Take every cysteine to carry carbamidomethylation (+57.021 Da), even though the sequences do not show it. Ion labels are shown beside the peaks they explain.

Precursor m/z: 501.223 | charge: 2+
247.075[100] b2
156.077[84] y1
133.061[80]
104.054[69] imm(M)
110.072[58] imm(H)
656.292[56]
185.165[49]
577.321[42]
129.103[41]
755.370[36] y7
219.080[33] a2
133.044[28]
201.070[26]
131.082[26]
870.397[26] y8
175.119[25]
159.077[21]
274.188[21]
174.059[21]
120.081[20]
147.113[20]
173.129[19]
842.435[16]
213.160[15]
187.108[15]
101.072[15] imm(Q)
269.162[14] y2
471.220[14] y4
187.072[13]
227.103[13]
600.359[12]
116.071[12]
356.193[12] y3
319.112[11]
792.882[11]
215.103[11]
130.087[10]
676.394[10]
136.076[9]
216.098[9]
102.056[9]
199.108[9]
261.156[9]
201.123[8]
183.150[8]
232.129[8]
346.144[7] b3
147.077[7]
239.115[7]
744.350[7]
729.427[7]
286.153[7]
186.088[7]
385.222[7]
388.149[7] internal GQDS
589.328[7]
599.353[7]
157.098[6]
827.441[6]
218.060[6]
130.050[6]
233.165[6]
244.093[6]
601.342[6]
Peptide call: MDVGQDSIH (high, 99%)
Mods: none | Chemical formula: C40H64N12O16S | Protein's organism: Homo sapiens | Observed mass: 1000.431 Da | Residues the ladder does not order: G4-Q5

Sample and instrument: The material is from Homo sapiens. Recorded for this sample: strain: HUVEC; material: endothelial cell lysate immunoprecipitate; treatment: VEGF; time: 60 min; extract: control IP (mouse IgG); method: nanoLC-MS/MS Q Exactive, label-free DDA. Fragmentation was done with HCD.